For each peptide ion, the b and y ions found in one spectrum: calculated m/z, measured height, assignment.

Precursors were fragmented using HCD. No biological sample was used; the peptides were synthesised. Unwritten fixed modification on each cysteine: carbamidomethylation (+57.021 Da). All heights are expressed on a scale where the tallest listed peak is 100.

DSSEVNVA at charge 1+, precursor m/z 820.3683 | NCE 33
189.1234 , 5 = y2
203.0663 , 27 = b2
290.0983 , 19 = b3
419.1409 , 100 = b4
518.2093 , 47 = b5
632.2522 , 20 = b6
731.3206 , 29 = b7

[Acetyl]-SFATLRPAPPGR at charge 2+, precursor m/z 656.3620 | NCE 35
175.1190 , 48 = y1
232.1404 , 2 = y2
277.1183 , 16 = b2
297.6715 , 3 = y6++
329.1932 , 7 = y3
348.1554 , 31 = b3
359.6978 , 4 = b6++
375.7221 , 3 = y7++
426.2459 , 27 = y4
432.2641 , 5 = y8++
443.7427 , 1 = b8++
449.2031 , 18 = b4
482.7880 , 3 = y9++
497.2831 , 4 = y5
518.3065 , 3 = y10++
562.2872 , 1 = b5
591.8408 , 3 = y11++
594.3358 , 100 = y6
718.3882 , 26 = b6
750.4370 , 2 = y7
815.4410 , 2 = b7
886.4781 , 31 = b8
964.5687 , 1 = y9
983.5309 , 3 = b9
1137.6051 , 15 = b11

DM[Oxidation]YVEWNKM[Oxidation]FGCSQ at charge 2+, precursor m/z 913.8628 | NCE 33
147.0764 , 19 = y1
234.1084 , 33 = y2
263.0696 , 100 = b2
394.1391 , 6 = y3
426.1329 , 55 = b3
451.1606 , 3 = y4
525.2014 , 10 = b4
598.2290 , 4 = y5
654.2440 , 5 = b5
745.2643 , 3 = y6
840.3232 , 2 = b6
873.3593 , 6 = y7
987.4023 , 5 = y8
1173.4816 , 3 = y9
1302.5242 , 3 = y10

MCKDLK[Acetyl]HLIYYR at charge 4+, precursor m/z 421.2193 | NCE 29
175.1190 , 14 = y1
251.1264 , 2 = y3++
292.0784 , 5 = b2
307.6685 , 2 = y4++
338.1823 , 22 = y2
421.5679 , 1 = y9+++
432.7400 , 13 = y6++
478.2281 , 23 = b7++
501.2456 , 100 = y3
503.2527 , 2 = b11+++
517.6098 , 63 = y11+++
534.7701 , 7 = b8++
574.3348 , 8 = y8++
614.3297 , 58 = y4
631.8482 , 20 = y9++
695.8957 , 5 = y10++
727.4138 , 31 = y5
818.3899 , 5 = b6
864.4727 , 13 = y6
955.4488 , 3 = b7

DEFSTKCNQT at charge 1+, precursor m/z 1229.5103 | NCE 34
245.0768 , 100 = b2
248.1241 , 8 = y2
362.1670 , 3 = y3
392.1452 , 70 = b3
479.1772 , 27 = b4
522.1977 , 14 = y4
580.2249 , 12 = b5
650.2927 , 72 = y5
708.3199 , 10 = b6
751.3403 , 30 = y6
838.3723 , 20 = y7
868.3505 , 64 = b7
982.3935 , 27 = b8
985.4407 , 10 = y8
1110.4520 , 17 = b9
1114.4834 , 4 = y9